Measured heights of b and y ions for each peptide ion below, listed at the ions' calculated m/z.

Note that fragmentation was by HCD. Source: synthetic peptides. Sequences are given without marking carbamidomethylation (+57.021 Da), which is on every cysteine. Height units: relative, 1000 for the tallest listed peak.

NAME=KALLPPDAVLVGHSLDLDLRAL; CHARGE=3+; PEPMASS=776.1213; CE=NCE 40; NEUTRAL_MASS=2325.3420
m/z | intensity | label
---: | ---: | ---:
132.102 | 40 | y1
200.139 | 90 | b2
203.139 | 20 | y2
313.223 | 210 | b3
359.240 | 120 | y3
426.307 | 250 | b4
472.324 | 1000 | y4
523.360 | 10 | b5
576.822 | 20 | y10++
587.351 | 60 | y5
605.333 | 10 | y11++
654.867 | 20 | y12++
700.435 | 220 | y6
711.409 | 30 | y13++
735.440 | 20 | b7
796.462 | 20 | y15++
806.477 | 40 | b8
815.462 | 70 | y7
902.502 | 70 | y17++
905.545 | 40 | b9
928.546 | 70 | y8
951.028 | 130 | y18++
1015.578 | 180 | y9
1018.630 | 10 | b10
1152.637 | 90 | y10
1209.659 | 250 | y11
1308.727 | 120 | y12
1421.811 | 60 | y13
1520.880 | 10 | y14

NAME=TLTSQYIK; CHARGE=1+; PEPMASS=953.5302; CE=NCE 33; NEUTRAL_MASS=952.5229
m/z | intensity | label
---: | ---: | ---:
147.113 | 380 | y1
215.139 | 680 | b2
260.197 | 300 | y2
316.187 | 580 | b3
403.219 | 140 | b4
423.260 | 1000 | y3
531.277 | 590 | b5
551.319 | 300 | y4
638.351 | 630 | y5
694.341 | 780 | b6
739.398 | 590 | y6
807.425 | 140 | b7
852.483 | 90 | y7

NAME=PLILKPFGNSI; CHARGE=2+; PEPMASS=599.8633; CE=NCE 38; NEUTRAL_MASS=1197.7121
m/z | intensity | label
---: | ---: | ---:
132.102 | 150 | y1
211.144 | 1000 | b2
219.134 | 180 | y2
324.228 | 320 | b3
437.312 | 70 | b4
537.267 | 60 | y5
634.320 | 780 | y6
762.414 | 210 | y7
875.499 | 120 | y8
988.583 | 110 | y9
1101.667 | 50 | y10

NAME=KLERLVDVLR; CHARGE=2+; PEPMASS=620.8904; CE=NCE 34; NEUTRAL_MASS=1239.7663
m/z | intensity | label
---: | ---: | ---:
175.119 | 881 | y1
242.186 | 33 | b2
288.203 | 87 | y2
370.245 | 33 | b6++
371.229 | 22 | b3
387.271 | 1000 | y3
427.758 | 120 | b7++
435.780 | 239 | y7++
477.293 | 65 | b8++
500.301 | 43 | y8++
502.298 | 54 | y4
527.330 | 65 | b4
533.835 | 33 | b9++
556.843 | 65 | y9++
601.367 | 87 | y5
640.414 | 11 | b5
714.451 | 98 | y6
739.482 | 22 | b6
854.509 | 728 | b7
953.578 | 98 | b8
1066.662 | 130 | b9

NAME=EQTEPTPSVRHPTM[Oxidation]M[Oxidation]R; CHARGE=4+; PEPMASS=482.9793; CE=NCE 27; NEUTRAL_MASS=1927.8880
m/z | intensity | label
---: | ---: | ---:
258.108 | 40 | b2
334.149 | 80 | y5++
415.206 | 290 | y10+++
448.889 | 40 | y11+++
453.893 | 10 | b12+++
481.239 | 600 | y12+++
488.199 | 30 | b4
524.254 | 20 | y13+++
530.263 | 30 | y8++
557.936 | 20 | y14+++
573.779 | 60 | y9++
622.305 | 1000 | y10++
672.829 | 60 | y11++
721.356 | 290 | y12++

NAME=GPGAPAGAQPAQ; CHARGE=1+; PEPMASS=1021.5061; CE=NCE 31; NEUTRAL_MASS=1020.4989
m/z | intensity | label
---: | ---: | ---:
218.114 | 180 | y2
283.140 | 330 | b4
315.166 | 760 | y3
380.193 | 200 | b5
443.225 | 230 | y4
451.230 | 420 | b6
508.251 | 270 | b7
579.289 | 440 | b8
707.347 | 970 | b9
739.373 | 1000 | y8

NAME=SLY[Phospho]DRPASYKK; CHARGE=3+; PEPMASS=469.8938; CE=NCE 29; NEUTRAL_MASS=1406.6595
m/z | intensity | label
---: | ---: | ---:
147.113 | 150 | y1
201.123 | 120 | b2
275.208 | 50 | y2
347.200 | 20 | y6++
425.251 | 70 | y7++
444.153 | 20 | b3
482.764 | 100 | y8++
525.303 | 20 | y4
604.279 | 1000 | y9++
631.284 | 20 | b10++
660.821 | 170 | y10++
693.393 | 40 | y6
715.281 | 20 | b5
883.371 | 10 | b7
1133.466 | 20 | b9

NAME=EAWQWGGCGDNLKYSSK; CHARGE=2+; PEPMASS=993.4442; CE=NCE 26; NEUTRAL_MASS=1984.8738
m/z | intensity | label
---: | ---: | ---:
147.113 | 140 | y1
201.087 | 50 | b2
234.145 | 290 | y2
321.177 | 630 | y3
387.166 | 420 | b3
484.240 | 740 | y4
515.225 | 580 | b4
612.335 | 340 | y5
701.304 | 260 | b5
725.419 | 100 | y6
736.335 | 120 | y13++
758.326 | 50 | b6
800.365 | 150 | y14++
815.347 | 40 | b7
839.462 | 310 | y7
876.875 | 40 | b15++
893.404 | 100 | y15++
928.923 | 50 | y16++
954.489 | 60 | y8
975.378 | 40 | b8
1011.511 | 200 | y9
1147.426 | 40 | b10
1171.541 | 100 | y10
1228.563 | 240 | y11
1285.584 | 1000 | y12
1374.553 | 80 | b12
1471.663 | 560 | y13
1599.722 | 30 | y14
1665.711 | 50 | b14

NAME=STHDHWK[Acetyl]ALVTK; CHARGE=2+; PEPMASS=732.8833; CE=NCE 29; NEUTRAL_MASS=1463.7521
m/z | intensity | label
---: | ---: | ---:
147.113 | 260 | y1
189.087 | 20 | b2
248.160 | 820 | y2
326.146 | 120 | b3
347.229 | 270 | y3
441.173 | 220 | b4
460.313 | 100 | y4
467.712 | 260 | b7++
503.230 | 1000 | b8++
512.801 | 30 | y8++
531.350 | 130 | y5
559.773 | 540 | b9++
570.314 | 70 | y9++
578.232 | 170 | b5
609.307 | 120 | b10++
638.844 | 620 | y10++
659.831 | 160 | b11++
689.367 | 90 | y11++
701.456 | 100 | y6
764.311 | 160 | b6
887.535 | 220 | y7
934.417 | 240 | b7
1005.454 | 400 | b8
1024.594 | 290 | y8
1118.538 | 510 | b9
1139.621 | 230 | y9
1217.606 | 420 | b10
1318.654 | 80 | b11